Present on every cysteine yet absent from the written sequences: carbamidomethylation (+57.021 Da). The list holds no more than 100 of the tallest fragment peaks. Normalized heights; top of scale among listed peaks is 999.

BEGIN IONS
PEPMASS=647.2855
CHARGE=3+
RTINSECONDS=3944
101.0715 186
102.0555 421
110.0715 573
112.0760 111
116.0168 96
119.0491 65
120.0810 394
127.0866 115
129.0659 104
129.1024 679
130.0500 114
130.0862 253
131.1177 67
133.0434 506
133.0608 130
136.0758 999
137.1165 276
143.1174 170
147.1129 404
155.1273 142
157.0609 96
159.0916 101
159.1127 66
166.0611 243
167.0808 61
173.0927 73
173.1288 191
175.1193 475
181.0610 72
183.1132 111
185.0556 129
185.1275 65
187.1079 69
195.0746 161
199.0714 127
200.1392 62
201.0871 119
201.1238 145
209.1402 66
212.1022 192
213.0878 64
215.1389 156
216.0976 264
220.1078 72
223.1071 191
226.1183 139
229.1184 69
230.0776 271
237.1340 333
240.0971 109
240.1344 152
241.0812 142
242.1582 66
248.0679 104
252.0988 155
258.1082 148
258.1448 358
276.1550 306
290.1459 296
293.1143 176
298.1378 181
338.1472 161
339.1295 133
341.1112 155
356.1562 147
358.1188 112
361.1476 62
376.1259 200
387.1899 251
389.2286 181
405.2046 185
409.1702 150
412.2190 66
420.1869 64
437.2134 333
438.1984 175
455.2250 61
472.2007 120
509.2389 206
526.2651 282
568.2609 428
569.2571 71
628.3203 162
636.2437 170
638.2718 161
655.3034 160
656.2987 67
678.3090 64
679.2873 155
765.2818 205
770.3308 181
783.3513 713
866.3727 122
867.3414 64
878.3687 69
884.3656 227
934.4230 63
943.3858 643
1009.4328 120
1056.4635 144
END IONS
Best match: NPGSVAEN[Deamidated]NLCSQYEEK (leaning) or NPGSVAENN[Deamidated]LCSQYEEK (doubtful)
Observed mass: 1938.835 Da
Fragment matches, assuming the first:
147.1129	y1+
276.1550	y2+
568.2609	y4+
783.3513	y6+
943.3858	y7+
1056.4635	y8+
212.1022	b2+
356.1562	b4+
455.2250	b5+
526.2651	b6+
655.3034	b7+
770.3308	b8+
884.3656	b9+
129.1024	y1-H2O+
130.0862	y1-NH3+
258.1448	y2-H2O+
387.1899	y3-H2O+
678.3090	y5-H2O+
679.2873	y5-NH3+
195.0746	b2-NH3+
252.0988	b3-NH3+
338.1472	b4-H2O+
339.1295	b4-NH3+
437.2134	b5-H2O+
438.1984	b5-NH3+
509.2389	b6-NH3+
638.2718	b7-NH3+
867.3414	b9-NH3+
159.1127	internal SV-CO
173.0927	internal AE-CO
187.1079	internal SV
201.0871	internal AE
216.0976	internal SQ
230.0776	internal N[Deamidated]N
248.0679	internal CS
293.1143	internal YE
358.1188	internal CSQ-H2O
376.1259	internal CSQ
412.2190	internal PGSVA
472.2007	internal EN[Deamidated]NL
101.0715	imm(Q)
102.0555	imm(E)
133.0434	imm(C(cam))
136.0758	imm(Y)

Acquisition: Taxon: Homo sapiens. Sample conditions: material: breast tumour tissue (FFPE) spiked with super-SILAC mix. Proteins were proteolysed with trypsin. Fragment ions were generated by HCD.